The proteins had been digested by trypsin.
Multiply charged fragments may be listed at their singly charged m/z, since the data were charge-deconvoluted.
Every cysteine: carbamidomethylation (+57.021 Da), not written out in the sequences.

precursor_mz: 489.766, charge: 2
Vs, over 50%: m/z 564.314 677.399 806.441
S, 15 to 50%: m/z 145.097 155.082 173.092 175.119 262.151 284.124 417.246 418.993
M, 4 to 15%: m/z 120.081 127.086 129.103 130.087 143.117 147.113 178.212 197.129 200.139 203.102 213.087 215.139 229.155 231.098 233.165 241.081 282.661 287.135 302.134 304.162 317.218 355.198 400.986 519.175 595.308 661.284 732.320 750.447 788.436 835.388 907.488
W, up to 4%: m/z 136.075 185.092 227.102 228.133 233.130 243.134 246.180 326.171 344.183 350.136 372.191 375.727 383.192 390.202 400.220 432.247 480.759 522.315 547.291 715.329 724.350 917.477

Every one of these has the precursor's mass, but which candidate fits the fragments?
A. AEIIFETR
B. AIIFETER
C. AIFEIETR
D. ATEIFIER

Choose D, ATEIFIER. b and y ions with a match: 2 for A, 3 for B, 2 for C and 10 for D.

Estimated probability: 0.99
Interpreted peaks: {"120.081": "Imm-F", "145.097": "a2", "155.082": "b2-H2O", "173.092": "b2", "175.119": "y1", "203.102": "internal TE-CO", "213.087": "internal TE-H2O", "215.139": "internal EI-CO", "231.098": "internal TE", "243.134": "internal EI", "282.661": "y4++", "284.124": "b3-H2O", "287.135": "y2-NH3", "302.134": "b3", "304.162": "y2", "326.171": "internal TEI-H2O", "344.183": "internal TEI", "372.191": "internal EIF-H2O", "390.202": "internal EIF", "400.220": "y3-NH3", "417.246": "y3", "480.759": "p-H2O++", "547.291": "y4-NH3", "564.314": "y4", "677.399": "y5", "788.436": "y6-H2O", "806.441": "y6", "907.488": "y7"}